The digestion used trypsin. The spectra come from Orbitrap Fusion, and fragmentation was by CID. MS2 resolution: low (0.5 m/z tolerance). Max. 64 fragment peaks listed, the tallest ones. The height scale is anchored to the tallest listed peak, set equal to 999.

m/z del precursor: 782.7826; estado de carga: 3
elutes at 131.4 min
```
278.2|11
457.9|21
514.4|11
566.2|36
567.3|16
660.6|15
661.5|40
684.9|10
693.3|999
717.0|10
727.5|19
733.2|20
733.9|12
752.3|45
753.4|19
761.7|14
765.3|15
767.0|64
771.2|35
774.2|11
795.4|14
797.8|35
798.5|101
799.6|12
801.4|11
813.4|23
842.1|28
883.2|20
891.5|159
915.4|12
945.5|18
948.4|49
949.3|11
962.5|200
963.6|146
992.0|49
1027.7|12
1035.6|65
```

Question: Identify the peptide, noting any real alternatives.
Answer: [TMT6plex]-MLAAQGLIK[TMT6plex]PISVNSSQM
Probability: 99%

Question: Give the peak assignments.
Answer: 566.2: y5+, 567.3: y5+ 13C, 693.3: b9++, 752.3: y7+, 753.4: y7+ 13C, 798.5: b11++, 891.5: b13++, 948.4: b14++, 962.5: y9+, 963.6: y9+ 13C, 992.0: b15++, 1035.6: b16++